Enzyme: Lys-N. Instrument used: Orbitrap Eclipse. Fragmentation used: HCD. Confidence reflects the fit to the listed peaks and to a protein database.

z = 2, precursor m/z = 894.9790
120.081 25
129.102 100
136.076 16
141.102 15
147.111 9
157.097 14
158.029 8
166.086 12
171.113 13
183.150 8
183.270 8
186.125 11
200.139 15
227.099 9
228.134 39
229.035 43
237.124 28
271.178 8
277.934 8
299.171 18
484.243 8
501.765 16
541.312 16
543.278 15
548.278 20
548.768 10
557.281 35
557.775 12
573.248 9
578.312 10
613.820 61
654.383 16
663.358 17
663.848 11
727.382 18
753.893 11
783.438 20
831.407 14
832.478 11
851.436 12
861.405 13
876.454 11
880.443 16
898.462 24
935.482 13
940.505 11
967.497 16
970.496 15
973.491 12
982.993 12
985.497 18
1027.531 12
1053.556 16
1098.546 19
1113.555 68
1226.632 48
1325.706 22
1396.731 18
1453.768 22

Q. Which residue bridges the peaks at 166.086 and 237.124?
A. Gap 71.038: alanine (A), residue mass 71.037.

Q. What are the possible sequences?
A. KVQGGALEDSQLVAGVAF
ID confidence: very strong, 99%

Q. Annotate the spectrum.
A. 166.086 is y1+; 237.124 is y2+; 541.312 is b6+; 654.383 is b7+; 783.438 is b8+; 898.462 is b9+; 985.497 is b10+; 1113.555 is b11+; 557.281 is b11++; 1226.632 is b12+; 613.820 is b12++; 1325.706 is b13+; 663.358 is b13++; 1396.731 is b14+; 1453.768 is b15+; 727.382 is b15++; 880.443 is b9-H2O+; 967.497 is b10-H2O+; 484.243 is b10-H2O++; 548.278 is b11-H2O++; 548.768 is b11-NH3++; 129.102 is int. GV-CO; 157.097 is int. GV; 171.113 is int. VA; 200.139 is int. VQ-CO; 228.134 is int. VQ; 299.171 is int. GGAL; 120.081 is imm(F)

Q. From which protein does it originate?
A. T-complex protein 1 subunit eta (CCT7, Q99832), residues 199 to 216.